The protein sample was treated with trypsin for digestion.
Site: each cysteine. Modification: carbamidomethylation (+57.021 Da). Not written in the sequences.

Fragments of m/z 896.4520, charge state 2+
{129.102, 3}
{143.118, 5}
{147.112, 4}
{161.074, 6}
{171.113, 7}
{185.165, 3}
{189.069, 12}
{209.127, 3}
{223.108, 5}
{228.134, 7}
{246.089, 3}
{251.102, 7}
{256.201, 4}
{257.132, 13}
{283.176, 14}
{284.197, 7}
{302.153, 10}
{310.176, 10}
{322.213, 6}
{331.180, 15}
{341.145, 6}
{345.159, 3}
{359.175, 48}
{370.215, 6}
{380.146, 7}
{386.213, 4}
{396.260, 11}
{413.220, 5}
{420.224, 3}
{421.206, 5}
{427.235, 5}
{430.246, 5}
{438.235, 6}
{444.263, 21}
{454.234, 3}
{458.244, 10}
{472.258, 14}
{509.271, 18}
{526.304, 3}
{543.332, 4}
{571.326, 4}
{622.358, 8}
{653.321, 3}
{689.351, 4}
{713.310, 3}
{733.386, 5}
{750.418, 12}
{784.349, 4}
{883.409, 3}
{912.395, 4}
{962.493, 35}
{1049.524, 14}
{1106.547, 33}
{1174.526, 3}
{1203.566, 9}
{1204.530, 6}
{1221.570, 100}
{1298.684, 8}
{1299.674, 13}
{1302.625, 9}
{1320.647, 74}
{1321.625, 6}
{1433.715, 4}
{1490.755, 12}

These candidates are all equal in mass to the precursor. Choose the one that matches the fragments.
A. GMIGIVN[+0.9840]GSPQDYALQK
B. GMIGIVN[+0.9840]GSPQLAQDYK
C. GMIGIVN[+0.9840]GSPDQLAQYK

Candidate C.

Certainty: 99%
Assignments: 1221.570 is y11; 1320.647 is y12; 359.175 is b4; 962.493 is y8; 1106.547 is y10; 444.263 is a5; 509.271 is y4; 331.180 is a4; 472.258 is b5; 1049.524 is y9; 189.069 is b2; 750.418 is y6; 1490.755 is y14; 302.153 is b3; 310.176 is y2; 1203.566 is y11-H2O; 1302.625 is y12-H2O; 622.358 is y5; 171.113 is internal IG; 284.197 is internal IGI; 438.235 is y3; 341.145 is internal PDQ; 161.074 is a2; 143.118 is internal IG-CO; 733.386 is y6-NH3; 421.206 is y3-NH3; 147.112 is y1; 1433.715 is y13; 543.332 is a6; 571.326 is b6; 653.321 is internal PDQLAQ; 420.224 is y3-H2O; 129.102 is y1-H2O